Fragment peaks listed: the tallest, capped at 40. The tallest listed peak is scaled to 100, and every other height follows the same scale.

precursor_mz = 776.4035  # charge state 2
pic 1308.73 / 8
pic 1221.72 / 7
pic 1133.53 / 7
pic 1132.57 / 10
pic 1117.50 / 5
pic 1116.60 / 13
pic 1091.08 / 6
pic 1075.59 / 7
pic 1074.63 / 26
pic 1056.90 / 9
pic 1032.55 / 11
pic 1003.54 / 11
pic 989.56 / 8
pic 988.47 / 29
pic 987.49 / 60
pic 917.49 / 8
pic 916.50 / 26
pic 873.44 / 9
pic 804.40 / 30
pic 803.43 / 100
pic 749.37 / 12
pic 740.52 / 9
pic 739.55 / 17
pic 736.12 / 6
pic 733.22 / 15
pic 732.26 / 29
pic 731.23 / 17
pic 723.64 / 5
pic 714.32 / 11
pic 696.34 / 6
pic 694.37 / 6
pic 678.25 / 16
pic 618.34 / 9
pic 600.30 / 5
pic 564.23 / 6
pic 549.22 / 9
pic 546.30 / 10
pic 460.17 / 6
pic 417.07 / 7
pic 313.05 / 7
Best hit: NESFSALPWLIM(ox)K
Estimated confidence: 90%
PTMs: oxidation on M12
Molecular formula: C72H110N16O20S
Theoretical neutral mass: 1550.7803 Da
Mass error: +7.8 ppm
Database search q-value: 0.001
From protein: Thioredoxin domain-containing protein (mhp009, Q602E1)
Residues: 72-84
Organism: Mesomycoplasma hyopneumoniae
Observed mass: 1550.792 Da
Order not fixed by the main ion series: N1-E2, P8-W9, L10-K13
Peak identities:
313.05	b(3)-18
460.17	b(4)-18
618.34	b(6)-18
732.26	b(7)-17
733.22	b(7)-17+i
749.37	b(7)
803.43	y(6)
804.40	y(6)+i
916.50	y(7)
917.49	y(7)+i
987.49	y(8)
988.47	y(8)+i
1032.55	b(9)
1074.63	y(9)
1075.59	y(9)+i
1221.72	y(10)
1308.73	y(11)

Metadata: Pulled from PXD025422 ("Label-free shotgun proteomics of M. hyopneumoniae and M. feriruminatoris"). Species listed for the study: Mesomycoplasma hyopneumoniae 232 and Mycoplasma feriruminatoris. The sample: strain: 232; material: cells; medium: Hayflick medium without glucose with 0.5% sodium pyruvate; time: 48 h growth. The digestion used trypsin. Spectra were recorded on LTQ Orbitrap Velos using CID fragmentation. Expect fragment mass errors of up to 0.5 m/z.